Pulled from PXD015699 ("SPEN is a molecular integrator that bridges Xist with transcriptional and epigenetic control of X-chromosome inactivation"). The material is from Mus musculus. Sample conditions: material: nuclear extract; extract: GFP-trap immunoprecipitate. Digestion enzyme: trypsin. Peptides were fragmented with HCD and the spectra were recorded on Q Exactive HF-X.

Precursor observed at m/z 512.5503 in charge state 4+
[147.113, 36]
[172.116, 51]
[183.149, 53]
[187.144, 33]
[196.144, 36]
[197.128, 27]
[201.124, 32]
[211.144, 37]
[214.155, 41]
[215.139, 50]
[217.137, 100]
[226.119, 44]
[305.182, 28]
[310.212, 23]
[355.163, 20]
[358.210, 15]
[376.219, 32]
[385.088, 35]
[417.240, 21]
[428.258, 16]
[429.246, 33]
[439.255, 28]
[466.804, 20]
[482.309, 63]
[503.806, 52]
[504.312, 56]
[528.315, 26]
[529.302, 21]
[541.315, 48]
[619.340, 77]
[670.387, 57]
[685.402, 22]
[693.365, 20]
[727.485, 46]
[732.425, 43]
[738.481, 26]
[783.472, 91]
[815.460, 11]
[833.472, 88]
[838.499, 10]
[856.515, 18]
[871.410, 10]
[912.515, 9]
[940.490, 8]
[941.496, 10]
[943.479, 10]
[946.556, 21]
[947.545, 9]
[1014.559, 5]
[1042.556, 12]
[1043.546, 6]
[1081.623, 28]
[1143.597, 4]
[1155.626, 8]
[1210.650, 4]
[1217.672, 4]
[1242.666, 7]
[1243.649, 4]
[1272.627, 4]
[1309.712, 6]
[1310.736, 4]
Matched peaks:
147.11: y1
856.52: y7
1081.62: y9
541.32: y9²⁺
1210.65: y10
358.21: b3
429.25: b4
528.32: b5
838.50: y7-H2O
Likeliest peptide: TKQAVPIVEPQEPEIKLK - 99%
Formula: C93H159N23O28; Calculated mass: 2046.1725 Da; Mass error: -0.2 ppm; Share of listed intensity explained: 12%; Cleavages seen: 7 of 17; Organism: Mus musculus; Measured neutral mass: 2046.172 Da